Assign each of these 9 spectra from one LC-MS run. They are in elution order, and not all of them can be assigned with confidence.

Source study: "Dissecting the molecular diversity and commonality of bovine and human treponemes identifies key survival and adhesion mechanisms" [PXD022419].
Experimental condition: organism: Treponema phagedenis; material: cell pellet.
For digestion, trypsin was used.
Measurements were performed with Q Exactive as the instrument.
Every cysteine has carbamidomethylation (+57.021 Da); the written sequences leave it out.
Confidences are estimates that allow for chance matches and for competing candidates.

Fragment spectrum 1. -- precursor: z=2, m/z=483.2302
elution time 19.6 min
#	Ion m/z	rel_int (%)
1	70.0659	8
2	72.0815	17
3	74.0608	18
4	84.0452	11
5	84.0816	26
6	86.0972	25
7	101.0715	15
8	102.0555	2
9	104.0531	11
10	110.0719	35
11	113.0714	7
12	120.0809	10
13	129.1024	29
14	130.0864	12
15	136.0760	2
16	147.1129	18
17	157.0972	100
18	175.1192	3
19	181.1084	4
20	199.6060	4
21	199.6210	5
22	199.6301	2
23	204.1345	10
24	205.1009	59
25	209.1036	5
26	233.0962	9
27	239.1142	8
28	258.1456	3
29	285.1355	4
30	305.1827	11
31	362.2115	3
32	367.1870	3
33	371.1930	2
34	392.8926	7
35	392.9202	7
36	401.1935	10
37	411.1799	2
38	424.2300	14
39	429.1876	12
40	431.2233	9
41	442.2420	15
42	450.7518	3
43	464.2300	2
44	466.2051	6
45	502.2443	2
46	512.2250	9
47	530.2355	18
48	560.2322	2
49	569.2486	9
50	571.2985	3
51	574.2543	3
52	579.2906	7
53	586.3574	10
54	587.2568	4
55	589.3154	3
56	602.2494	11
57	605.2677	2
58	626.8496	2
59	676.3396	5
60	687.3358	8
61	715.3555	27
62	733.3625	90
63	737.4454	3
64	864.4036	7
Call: TMGSFHTGK
Certainty: 0.99
Share of listed intensity explained: 55%
Bond coverage: 8 of 8
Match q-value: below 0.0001
Neutral mass: 964.446 Da
Labelled peaks: 74.0608 a1; 84.0816 imm K-NH3; 104.0531 imm M; 110.0719 imm H; 120.0809 imm F; 129.1024 y1-H2O; 130.0864 y1-NH3; 147.1129 y1; 204.1345 y2; 205.1009 a2; 233.0962 b2; 239.1142 internal-HT; 285.1355 internal-FH; 305.1827 y3; 367.1870 y7++; 424.2300 y4-H2O; 429.1876 internal-GSFH; 442.2420 y4; 571.2985 y5-H2O; 589.3154 y5; 676.3396 y6; 715.3555 y7-H2O; 733.3625 y7; 864.4036 y8

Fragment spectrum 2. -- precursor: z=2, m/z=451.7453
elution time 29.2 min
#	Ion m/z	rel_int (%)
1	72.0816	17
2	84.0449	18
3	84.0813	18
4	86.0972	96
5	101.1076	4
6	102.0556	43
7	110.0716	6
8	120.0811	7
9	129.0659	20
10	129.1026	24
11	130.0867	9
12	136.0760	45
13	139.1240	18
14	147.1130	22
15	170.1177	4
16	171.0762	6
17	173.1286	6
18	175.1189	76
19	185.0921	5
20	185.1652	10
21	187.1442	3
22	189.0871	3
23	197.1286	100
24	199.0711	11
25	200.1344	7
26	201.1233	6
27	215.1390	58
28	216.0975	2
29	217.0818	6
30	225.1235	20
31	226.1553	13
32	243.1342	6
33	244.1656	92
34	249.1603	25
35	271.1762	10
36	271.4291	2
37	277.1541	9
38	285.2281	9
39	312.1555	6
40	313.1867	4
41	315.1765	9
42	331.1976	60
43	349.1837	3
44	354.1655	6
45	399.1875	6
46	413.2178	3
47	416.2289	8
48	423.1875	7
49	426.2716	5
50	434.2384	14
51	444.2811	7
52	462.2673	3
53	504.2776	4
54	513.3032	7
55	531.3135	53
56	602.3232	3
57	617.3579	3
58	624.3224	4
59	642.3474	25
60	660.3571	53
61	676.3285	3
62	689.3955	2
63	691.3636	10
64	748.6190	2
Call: EIESLSPK
Certainty: 0.99
Share of listed intensity explained: 59%
Bond coverage: 6 of 7
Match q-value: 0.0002
Neutral mass: 901.476 Da
Labelled peaks: 84.0449 imm E-H2O; 84.0813 imm K-NH3; 86.0972 imm L/I; 101.1076 imm K; 102.0556 a1; 129.1026 y1-H2O; 130.0867 y1-NH3; 147.1130 y1; 173.1286 internal-SL-CO; 185.0921 internal-SP; 189.0871 internal-ES-CO; 199.0711 internal-ES-H2O; 201.1233 internal-SL; 215.1390 a2; 217.0818 internal-ES; 225.1235 b2-H2O; 226.1553 y2-H2O; 243.1342 b2; 244.1656 y2; 313.1867 y3-H2O; 331.1976 y3; 354.1655 b3-H2O; 426.2716 y4-H2O; 444.2811 y4; 513.3032 y5-H2O; 531.3135 y5; 642.3474 y6-H2O; 660.3571 y6

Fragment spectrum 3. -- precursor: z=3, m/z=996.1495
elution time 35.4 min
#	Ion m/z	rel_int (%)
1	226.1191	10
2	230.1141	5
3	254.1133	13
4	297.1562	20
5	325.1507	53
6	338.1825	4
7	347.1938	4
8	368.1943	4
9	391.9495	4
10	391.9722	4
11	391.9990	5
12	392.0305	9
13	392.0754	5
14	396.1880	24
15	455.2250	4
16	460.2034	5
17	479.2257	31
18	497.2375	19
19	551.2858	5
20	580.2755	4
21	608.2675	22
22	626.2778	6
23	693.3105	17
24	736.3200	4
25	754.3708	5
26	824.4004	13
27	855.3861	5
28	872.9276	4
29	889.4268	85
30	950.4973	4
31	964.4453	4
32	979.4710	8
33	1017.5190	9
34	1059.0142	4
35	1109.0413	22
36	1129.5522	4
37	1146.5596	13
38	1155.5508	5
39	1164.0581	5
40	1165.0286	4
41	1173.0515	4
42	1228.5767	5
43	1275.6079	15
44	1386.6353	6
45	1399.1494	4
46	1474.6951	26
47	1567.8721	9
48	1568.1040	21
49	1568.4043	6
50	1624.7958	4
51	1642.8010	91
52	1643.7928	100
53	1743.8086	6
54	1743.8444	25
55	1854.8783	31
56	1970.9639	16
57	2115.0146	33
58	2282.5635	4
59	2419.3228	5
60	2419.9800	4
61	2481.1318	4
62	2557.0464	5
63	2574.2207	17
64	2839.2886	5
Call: QAAAATEQTGSVQTPAAQEEKPVSENSEK
Certainty: 0.90
Share of listed intensity explained: 69%
Bond coverage: 11 of 28
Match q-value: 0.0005
Neutral mass: 2985.427 Da
Labelled peaks: 230.1141 y4-H2O++; 254.1133 b3-NH3; 325.1507 b4-NH3; 368.1943 internal-PAAQ; 396.1880 b5-NH3; 460.2034 y4-NH3; 497.2375 b6-NH3; 626.2778 b7-NH3; 693.3105 y6; 855.3861 b9-NH3; 889.4268 y8; 1017.5190 y9; 1129.5522 y10-NH3; 1146.5596 y10; 1164.0581 y22-NH3++; 1228.5767 y23-NH3++; 1275.6079 y11; 1386.6353 y12-NH3; 1474.6951 y13; 1624.7958 y15-H2O; 1642.8010 y15; 1643.7928 y15 isotope; 1743.8444 y16; 1854.8783 y17-NH3; 1970.9639 y18; 2115.0146 y20; 2574.2207 y24

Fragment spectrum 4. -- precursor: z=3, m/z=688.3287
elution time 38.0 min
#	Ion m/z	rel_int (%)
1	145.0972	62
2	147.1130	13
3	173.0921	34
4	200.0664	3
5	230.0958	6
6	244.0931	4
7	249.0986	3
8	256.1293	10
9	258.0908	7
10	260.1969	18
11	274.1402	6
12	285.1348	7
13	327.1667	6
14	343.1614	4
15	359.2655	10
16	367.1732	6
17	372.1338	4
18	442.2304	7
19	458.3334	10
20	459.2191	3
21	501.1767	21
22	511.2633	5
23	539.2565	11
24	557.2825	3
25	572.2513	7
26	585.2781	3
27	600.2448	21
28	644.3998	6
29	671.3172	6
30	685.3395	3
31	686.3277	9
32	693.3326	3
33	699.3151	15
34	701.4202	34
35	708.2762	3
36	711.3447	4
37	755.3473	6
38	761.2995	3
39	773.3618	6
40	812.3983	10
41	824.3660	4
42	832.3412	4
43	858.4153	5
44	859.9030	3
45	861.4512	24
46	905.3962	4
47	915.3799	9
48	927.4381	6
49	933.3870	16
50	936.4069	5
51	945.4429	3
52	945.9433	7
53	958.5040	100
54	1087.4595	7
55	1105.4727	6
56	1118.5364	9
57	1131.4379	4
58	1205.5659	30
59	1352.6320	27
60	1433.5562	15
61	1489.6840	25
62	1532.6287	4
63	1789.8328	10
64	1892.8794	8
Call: TATATQHFSCPCGGEVVLK
Certainty: 0.99
Share of listed intensity explained: 76%
Bond coverage: 15 of 18
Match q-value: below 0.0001
Neutral mass: 2061.964 Da
Labelled peaks: 145.0972 a2; 147.1130 y1; 173.0921 b2; 230.0958 internal-CP-CO; 244.0931 internal-GGE; 256.1293 b3-H2O; 258.0908 internal-CP; 260.1969 y2; 274.1402 b3; 285.1348 internal-HF; 327.1667 b4-H2O; 343.1614 internal-GGEV; 359.2655 y3; 367.1732 internal-TQH; 372.1338 internal-PCGG; 458.3334 y4; 501.1767 internal-PCGGE; 600.2448 internal-PCGGEV; 644.3998 y6; 693.3326 b7-H2O; 701.4202 y7; 711.3447 b7; 858.4153 b8; 859.9030 y15++; 861.4512 y8; 927.4381 b9-H2O; 945.4429 b9; 945.9433 y17++; 958.5040 y9; 1087.4595 b10-H2O; 1105.4727 b10; 1118.5364 y10; 1205.5659 y11; 1352.6320 y12; 1489.6840 y13; 1789.8328 y16

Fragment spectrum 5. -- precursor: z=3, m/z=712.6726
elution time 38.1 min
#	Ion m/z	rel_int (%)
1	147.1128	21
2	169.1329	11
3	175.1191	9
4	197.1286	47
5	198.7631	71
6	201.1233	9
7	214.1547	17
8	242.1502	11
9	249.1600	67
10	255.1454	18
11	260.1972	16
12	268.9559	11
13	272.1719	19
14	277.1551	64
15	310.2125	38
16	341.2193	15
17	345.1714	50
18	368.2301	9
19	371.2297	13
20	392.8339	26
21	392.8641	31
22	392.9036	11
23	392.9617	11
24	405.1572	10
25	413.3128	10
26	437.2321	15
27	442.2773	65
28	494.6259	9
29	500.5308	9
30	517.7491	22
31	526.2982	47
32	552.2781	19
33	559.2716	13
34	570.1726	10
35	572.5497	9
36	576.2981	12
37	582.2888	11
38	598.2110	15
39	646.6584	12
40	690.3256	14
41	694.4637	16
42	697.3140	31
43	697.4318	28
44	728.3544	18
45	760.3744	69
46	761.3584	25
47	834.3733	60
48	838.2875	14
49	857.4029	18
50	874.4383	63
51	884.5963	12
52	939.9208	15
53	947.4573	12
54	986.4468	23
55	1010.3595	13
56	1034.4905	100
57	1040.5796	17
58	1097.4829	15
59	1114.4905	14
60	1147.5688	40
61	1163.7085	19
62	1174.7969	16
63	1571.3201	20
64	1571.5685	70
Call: QLQEAHALMQEESDHELK
Certainty: 0.90
Share of listed intensity explained: 29%
Bond coverage: 8 of 17
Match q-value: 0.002
Neutral mass: 2134.996 Da
Labelled peaks: 147.1128 y1; 214.1547 a2; 242.1502 b2; 260.1972 y2; 345.1714 b6-H2O++; 371.2297 y3-H2O; 437.2321 b8-H2O++; 526.2982 y4; 552.2781 b5-H2O; 690.3256 b6-NH3; 728.3544 y6; 760.3744 b7-H2O; 761.3584 b7-NH3; 857.4029 y7; 874.4383 b8-NH3; 986.4468 y8; 1097.4829 y9-NH3; 1114.4905 y9
Looks chimeric with: IYISLHDGSQYK (2+, m/z 712.37): 277.1551 b2; 582.2888 y5; 697.3140 y6; 834.3733 y7; 947.4573 y8; 1034.4905 y9; 1147.5688 y10

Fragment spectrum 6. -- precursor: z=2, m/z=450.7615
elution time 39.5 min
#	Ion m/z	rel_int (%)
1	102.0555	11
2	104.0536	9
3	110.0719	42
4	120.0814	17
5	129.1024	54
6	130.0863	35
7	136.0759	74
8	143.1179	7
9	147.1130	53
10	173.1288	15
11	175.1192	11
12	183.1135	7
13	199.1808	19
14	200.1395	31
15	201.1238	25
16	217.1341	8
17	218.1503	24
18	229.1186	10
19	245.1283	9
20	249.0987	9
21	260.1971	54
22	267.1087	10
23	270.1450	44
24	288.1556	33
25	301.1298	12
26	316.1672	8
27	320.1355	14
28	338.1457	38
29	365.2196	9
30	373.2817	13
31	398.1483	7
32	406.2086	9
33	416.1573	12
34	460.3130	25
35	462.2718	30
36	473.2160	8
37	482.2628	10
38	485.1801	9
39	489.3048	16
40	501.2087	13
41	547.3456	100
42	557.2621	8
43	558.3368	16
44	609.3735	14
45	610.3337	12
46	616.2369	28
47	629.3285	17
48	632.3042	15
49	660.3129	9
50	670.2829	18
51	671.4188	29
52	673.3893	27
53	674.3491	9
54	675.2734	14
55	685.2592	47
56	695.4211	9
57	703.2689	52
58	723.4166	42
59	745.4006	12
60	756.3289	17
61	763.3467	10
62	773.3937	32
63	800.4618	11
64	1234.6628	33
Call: QVAINDIK
Certainty: 0.90
Share of listed intensity explained: 18%
Bond coverage: 3 of 7
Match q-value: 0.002
Neutral mass: 899.508 Da
Labelled peaks: 129.1024 y1-H2O; 130.0863 y1-NH3; 147.1130 y1; 200.1395 a2; 260.1971 y2; 673.3893 y6
Looks chimeric with: AEHYDSVSSILK (3+, m/z 450.23): 338.1457 b3; 373.2817 y3; 460.3130 y4; 501.2087 b4; 547.3456 y5; 616.2369 b5; 703.2689 b6

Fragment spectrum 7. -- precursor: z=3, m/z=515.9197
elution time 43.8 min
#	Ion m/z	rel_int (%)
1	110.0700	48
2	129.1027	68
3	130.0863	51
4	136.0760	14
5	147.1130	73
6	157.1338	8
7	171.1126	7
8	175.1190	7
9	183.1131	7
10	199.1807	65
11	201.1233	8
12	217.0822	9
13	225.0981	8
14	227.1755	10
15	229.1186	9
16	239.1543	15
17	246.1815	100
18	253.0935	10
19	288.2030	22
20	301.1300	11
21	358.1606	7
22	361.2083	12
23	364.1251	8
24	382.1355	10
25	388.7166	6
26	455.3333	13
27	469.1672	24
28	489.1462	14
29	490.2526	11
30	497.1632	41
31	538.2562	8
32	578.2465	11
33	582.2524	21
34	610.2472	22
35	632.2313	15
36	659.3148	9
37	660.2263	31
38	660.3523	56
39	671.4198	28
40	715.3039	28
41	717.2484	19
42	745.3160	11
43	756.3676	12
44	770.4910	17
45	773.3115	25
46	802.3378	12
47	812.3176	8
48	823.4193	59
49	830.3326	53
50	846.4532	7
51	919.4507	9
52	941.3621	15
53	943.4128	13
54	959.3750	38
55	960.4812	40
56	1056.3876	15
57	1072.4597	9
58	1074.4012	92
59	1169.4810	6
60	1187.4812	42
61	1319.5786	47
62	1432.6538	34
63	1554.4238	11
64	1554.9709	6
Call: ILDEDHYGLEDVK
Certainty: 0.99
Share of listed intensity explained: 54%
Bond coverage: 11 of 12
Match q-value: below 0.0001
Neutral mass: 1544.737 Da
Labelled peaks: 110.0700 imm H; 129.1027 y1-H2O; 130.0863 y1-NH3; 136.0760 imm Y; 147.1130 y1; 171.1126 internal-GL; 199.1807 a2; 201.1233 internal-LD-CO; 225.0981 internal-DH-CO; 227.1755 b2; 229.1186 internal-LD; 246.1815 y2; 253.0935 internal-DH; 301.1300 internal-HY; 358.1606 internal-LDE; 361.2083 y3; 364.1251 internal-EDH-H2O; 382.1355 internal-EDH; 490.2526 y4; 497.1632 internal-DEDH; 538.2562 y9++; 660.3523 y6; 823.4193 y7; 943.4128 b8; 960.4812 y8; 1319.5786 y11; 1432.6538 y12

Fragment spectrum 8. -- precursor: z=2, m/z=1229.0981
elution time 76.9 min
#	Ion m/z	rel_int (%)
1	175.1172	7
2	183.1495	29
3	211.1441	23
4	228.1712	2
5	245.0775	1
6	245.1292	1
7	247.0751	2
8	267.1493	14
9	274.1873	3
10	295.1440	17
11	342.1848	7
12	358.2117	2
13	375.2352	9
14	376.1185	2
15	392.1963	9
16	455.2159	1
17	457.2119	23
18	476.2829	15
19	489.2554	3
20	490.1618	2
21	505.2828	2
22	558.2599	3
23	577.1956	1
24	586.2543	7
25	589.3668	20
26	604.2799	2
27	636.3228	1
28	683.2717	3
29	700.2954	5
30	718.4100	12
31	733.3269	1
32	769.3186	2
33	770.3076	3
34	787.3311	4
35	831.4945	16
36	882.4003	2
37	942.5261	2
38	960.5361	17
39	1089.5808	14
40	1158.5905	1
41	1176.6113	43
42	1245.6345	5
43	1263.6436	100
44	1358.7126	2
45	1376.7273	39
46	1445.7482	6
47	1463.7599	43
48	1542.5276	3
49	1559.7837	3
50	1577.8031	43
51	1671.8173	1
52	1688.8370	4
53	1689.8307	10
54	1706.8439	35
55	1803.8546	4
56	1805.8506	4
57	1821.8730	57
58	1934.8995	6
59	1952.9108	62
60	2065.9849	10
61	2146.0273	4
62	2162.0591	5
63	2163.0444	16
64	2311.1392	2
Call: FFPIMDENSLSSEELELTTVR
Certainty: 0.99
Share of listed intensity explained: 95%
Bond coverage: 19 of 20
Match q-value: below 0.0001
Neutral mass: 2456.182 Da
Labelled peaks: 175.1172 y1; 183.1495 internal-PI-CO; 211.1441 internal-PI; 245.0775 internal-DE; 245.1292 internal-FP; 247.0751 internal-MD; 267.1493 a2; 274.1873 y2; 295.1440 b2; 342.1848 internal-PIM; 358.2117 y3-NH3; 375.2352 y3; 376.1185 internal-MDE; 392.1963 b3; 457.2119 internal-PIMD; 476.2829 y4; 489.2554 internal-FPIM; 490.1618 internal-MDEN; 505.2828 b4; 586.2543 internal-PIMDE; 589.3668 y5; 636.3228 b5; 700.2954 internal-PIMDEN; 718.4100 y6; 831.4945 y7; 942.5261 y8-H2O; 960.5361 y8; 1089.5808 y9; 1158.5905 y10-H2O; 1176.6113 y10; 1245.6345 y11-H2O; 1263.6436 y11; 1358.7126 y12-H2O; 1376.7273 y12; 1445.7482 y13-H2O; 1463.7599 y13; 1559.7837 y14-H2O; 1577.8031 y14; 1688.8370 y15-H2O; 1689.8307 y15-NH3; 1706.8439 y15; 1803.8546 y16-H2O; 1821.8730 y16; 1934.8995 y17-H2O; 1952.9108 y17; 2065.9849 y18; 2146.0273 y19-NH3; 2163.0444 y19

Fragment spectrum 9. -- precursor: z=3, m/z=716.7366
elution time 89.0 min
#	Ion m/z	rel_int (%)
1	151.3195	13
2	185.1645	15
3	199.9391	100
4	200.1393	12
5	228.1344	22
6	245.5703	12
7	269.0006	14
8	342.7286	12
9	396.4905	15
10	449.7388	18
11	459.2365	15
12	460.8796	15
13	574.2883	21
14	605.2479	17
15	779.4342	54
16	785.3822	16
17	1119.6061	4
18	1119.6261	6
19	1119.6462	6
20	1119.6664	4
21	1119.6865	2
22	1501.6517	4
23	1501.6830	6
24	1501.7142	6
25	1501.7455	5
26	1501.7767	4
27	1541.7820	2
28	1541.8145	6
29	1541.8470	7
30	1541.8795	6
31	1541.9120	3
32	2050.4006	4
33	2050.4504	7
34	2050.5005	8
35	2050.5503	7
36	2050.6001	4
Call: IPEAYLQTIINIGDFSLIK
Certainty: 0.60
Alternative assignments: anything else 0.40
Neutral mass: 2147.188 Da
Labelled peaks: 574.2883 b5; 779.4342 y7; 1119.6462 y10; 1541.8145 b14